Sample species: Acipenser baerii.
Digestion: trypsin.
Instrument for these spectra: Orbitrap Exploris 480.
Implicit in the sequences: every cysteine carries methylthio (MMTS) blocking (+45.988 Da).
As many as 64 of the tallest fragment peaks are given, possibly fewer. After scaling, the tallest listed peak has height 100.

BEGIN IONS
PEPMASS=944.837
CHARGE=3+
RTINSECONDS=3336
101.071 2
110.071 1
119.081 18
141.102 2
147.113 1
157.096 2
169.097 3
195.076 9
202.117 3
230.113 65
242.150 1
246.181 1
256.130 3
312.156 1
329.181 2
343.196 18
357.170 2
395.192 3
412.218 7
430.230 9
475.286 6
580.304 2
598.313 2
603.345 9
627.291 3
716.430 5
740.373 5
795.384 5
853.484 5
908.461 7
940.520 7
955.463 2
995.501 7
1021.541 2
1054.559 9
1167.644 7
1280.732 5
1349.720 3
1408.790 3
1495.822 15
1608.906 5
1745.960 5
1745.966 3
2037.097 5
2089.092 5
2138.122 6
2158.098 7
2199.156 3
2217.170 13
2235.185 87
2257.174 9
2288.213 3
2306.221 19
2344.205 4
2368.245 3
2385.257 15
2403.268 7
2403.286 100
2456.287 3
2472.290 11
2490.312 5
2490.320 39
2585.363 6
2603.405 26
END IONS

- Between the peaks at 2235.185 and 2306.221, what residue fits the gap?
  That is a gap of 71.036, so it matches alanine (A) (residue mass 71.037).

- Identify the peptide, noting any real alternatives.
  - TQLSPAPTGSFHISQLLNSHIQTQVK, 0.99

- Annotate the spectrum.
  2403.286 [y22], 2235.185 [y20], 230.113 [b2], 2603.405 [y24], 2306.221 [y21], 343.196 [b3], 2385.257 [y22-H2O], 1495.822 [y13], 2217.170 [y20-H2O], 2472.290 [y23-H2O], 1054.559 [y9], 430.230 [b4], 603.345 [y5], 1167.644 [y10], 940.520 [y8], 412.218 [b4-H2O], 2585.363 [y24-H2O], 475.286 [y4], 2138.122 [y19], 2037.097 [y18], 716.430 [y6], 1608.906 [y14], 2490.312 [y23], 853.484 [y7], 1280.732 [y11], 627.291 [internal PTGSFH], 2288.213 [y21-H2O], 256.130 [internal SPA], 1408.790 [y12], 169.097 [internal PA], 1745.966 [y15], 202.117 [a2], 141.102 [internal PA-CO], 598.313 [b6], 101.071 [immonium Q], 580.304 [b6-H2O], 329.181 [internal QLS], 242.150 [internal QL], 147.113 [y1], 246.181 [y2], 110.071 [immonium H]

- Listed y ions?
  y1, y2, y4, y5, y6, y7, y8, y9, y10, y11, y12, y13, y14, y15, y18, y19, y20, y21, y22, y23 and y24.

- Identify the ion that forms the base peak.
  That peak, m/z 2403.286, is y22: the last 22 residues (PAPTGSFHISQLLNSHIQTQVK), charge 1+.

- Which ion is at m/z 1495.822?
  The peak at m/z 1495.822 belongs to y13, i.e. the last 13 residues (SQLLNSHIQTQVK), charge 1+.

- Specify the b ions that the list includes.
  b2, b3, b4 and b6.